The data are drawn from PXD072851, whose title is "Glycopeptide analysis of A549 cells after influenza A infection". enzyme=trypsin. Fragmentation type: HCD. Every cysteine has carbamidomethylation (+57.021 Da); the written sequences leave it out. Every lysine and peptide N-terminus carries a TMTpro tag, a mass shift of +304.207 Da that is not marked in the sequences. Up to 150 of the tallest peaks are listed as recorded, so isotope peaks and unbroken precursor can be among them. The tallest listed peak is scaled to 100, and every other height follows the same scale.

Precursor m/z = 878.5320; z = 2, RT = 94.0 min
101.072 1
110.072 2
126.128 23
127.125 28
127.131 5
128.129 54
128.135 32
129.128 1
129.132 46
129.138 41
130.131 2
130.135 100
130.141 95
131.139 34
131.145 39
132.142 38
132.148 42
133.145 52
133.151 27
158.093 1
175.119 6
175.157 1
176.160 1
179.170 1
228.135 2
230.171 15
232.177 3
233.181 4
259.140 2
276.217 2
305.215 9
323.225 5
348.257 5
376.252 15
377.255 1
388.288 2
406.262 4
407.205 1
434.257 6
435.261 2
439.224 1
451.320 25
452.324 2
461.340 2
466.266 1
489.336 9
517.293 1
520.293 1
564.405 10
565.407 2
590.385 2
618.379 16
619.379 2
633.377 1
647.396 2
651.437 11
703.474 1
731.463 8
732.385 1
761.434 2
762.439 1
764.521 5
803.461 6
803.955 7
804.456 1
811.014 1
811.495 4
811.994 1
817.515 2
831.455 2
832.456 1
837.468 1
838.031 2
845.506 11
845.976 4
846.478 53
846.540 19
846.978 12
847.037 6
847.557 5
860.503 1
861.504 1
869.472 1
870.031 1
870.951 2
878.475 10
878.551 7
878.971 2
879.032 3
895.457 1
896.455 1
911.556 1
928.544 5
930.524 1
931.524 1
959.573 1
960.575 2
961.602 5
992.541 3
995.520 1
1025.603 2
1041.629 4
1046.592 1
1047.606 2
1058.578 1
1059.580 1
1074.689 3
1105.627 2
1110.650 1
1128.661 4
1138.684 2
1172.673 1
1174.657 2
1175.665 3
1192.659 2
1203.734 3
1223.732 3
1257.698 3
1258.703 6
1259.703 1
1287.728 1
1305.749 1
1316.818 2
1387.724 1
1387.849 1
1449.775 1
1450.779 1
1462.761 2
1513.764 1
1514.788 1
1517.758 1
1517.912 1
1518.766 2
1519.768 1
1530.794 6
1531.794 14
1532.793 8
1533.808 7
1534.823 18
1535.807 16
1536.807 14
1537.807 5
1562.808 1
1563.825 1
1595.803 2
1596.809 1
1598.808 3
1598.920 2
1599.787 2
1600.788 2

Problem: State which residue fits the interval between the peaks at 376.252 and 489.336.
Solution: The residue mass of leucine or isoleucine (L/I) is 113.084, which matches the gap of 113.084.

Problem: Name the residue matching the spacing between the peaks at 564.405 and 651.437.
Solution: The gap is 87.032, which matches serine (S), residue mass 87.032.

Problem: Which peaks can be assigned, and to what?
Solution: [(451.320, "y1 +K"), (564.405, "y2 +L"), (651.437, "y3 +S"), (764.521, "y4 +L"), (911.556, "y5 +M(ox)"), (1025.603, "y6 +N"), (1138.684, "y7 +L"), (376.252, "b1 +A"), (489.336, "b2 +L"), (618.379, "b3 +E"), (731.463, "b4 +L"), (845.506, "b5 +N"), (992.541, "b6 +M(ox)"), (1105.627, "b7 +L"), (1192.659, "b8 +S"), (1305.749, "b9 +L"), (847.557, "y5-64"), (961.602, "y6-64"), (1074.689, "y7-64"), (1203.734, "y8-64"), (1316.818, "y9-64"), (928.544, "b6-64"), (1041.629, "b7-64"), (1128.661, "b8-64"), (1174.657, "b8-18"), (1287.728, "b9-18"), (348.257, "a1"), (461.340, "a2"), (590.385, "a3"), (817.515, "a5"), (305.215, "whole tag"), (126.128, "reporter ion"), (127.125, "reporter ion"), (127.131, "reporter ion"), (128.129, "reporter ion"), (128.135, "reporter ion"), (129.128, "reporter ion"), (129.132, "reporter ion"), (129.138, "reporter ion"), (130.131, "reporter ion"), (130.135, "reporter ion"), (130.141, "reporter ion"), (131.139, "reporter ion"), (131.145, "reporter ion"), (132.142, "reporter ion"), (132.148, "reporter ion"), (133.145, "reporter ion"), (133.151, "reporter ion"), (377.255, "b1+i"), (452.324, "y1+i"), (565.407, "y2+i"), (619.379, "b3+i")]

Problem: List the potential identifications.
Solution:
1. ALELNM(ox)LSLK (firm, 99%)